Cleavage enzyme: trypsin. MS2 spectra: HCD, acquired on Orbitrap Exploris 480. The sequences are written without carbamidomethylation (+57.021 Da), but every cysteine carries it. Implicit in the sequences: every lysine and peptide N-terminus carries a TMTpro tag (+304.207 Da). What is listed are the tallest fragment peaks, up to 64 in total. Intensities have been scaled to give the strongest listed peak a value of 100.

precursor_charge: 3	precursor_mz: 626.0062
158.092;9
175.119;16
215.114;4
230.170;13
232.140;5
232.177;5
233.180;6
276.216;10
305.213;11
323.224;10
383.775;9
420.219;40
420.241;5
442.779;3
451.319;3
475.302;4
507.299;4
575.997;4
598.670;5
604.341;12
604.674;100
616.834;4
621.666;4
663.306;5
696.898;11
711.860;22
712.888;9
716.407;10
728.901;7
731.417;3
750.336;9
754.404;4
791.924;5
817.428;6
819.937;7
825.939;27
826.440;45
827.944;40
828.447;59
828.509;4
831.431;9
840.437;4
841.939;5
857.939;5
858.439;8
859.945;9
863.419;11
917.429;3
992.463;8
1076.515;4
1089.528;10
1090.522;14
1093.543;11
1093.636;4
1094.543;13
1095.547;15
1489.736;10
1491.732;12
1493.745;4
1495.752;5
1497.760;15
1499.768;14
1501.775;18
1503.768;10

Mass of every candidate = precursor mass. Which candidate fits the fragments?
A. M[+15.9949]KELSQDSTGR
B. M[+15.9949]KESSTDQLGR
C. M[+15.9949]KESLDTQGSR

Best fit: A
Number of matched b and y ions: 11 for A, 7 for B and 7 for C.

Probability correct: 99%
Peak annotations:
158.092: y1-NH3
175.119: y1
215.114: y2-NH3
232.140: y2
305.213: intact tag
420.219: y4
442.779: b2++
507.299: b3++
604.674: precursor-CH4SO+++
663.306: y6
712.888: y10++
728.901: b7++
750.336: y7
863.419: y8
992.463: y9